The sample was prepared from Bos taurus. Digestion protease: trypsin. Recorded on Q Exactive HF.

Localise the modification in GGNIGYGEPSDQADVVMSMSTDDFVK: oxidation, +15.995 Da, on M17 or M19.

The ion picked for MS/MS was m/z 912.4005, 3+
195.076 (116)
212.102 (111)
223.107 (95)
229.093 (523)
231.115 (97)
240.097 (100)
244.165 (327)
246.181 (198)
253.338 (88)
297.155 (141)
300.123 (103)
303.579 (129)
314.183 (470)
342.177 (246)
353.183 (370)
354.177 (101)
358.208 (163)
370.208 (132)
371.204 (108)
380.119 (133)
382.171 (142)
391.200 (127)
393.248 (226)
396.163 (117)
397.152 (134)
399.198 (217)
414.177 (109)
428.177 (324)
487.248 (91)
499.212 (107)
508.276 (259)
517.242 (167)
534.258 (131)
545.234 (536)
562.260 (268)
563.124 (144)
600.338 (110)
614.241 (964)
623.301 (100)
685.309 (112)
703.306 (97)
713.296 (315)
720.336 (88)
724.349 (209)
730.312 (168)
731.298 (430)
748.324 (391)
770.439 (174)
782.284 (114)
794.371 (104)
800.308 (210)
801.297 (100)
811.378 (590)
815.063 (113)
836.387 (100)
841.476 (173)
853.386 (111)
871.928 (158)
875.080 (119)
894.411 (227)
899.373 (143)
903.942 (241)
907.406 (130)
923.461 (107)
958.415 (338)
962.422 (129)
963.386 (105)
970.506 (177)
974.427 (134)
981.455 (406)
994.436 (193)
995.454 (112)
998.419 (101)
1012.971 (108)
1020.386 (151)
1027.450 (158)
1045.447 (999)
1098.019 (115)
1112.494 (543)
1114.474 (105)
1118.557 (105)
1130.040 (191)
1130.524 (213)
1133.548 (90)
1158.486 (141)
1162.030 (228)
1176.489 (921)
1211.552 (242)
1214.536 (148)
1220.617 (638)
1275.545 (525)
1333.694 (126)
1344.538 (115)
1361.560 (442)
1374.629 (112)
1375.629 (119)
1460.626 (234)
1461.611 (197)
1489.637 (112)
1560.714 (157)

Modified at M19: GGNIGYGEPSDQADVVMSM[Oxidation]STDDFVK. The evidence from y8+ at 958.415 and y9+ at 1045.447 fits M19 and not M17.

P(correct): 99%
Explained peaks: 1045.447 y9+, 614.241 int(PSDQAD), 1176.489 y10+, 811.378 y7+, 1112.494 y10-CH4SO+, 545.234 b6-NH3+, 1275.545 y11+, 229.093 b3+, 314.183 a4+, 1361.560 b14+, 731.298 b8-NH3+, 981.455 y9-CH4SO+, 748.324 b8+, 958.415 y8+, 428.177 int(PSDQ), 562.260 b6+, 508.276 y4+, 342.177 b4+, 1211.552 y11-CH4SO+, 1460.626 b15+, 393.248 y3+, 399.198 b5+, 724.349 y6+, 246.181 y2+, 994.436 y18++, 730.312 b8-H2O+, 382.171 b5-NH3+, 1375.629 y12+ isotope, 1344.538 b14-NH3+, 1374.629 y12+, 1489.637 y13+, 371.204 a5+, 499.212 int(PSDQA), 623.301 y5+, 231.115 int(VM)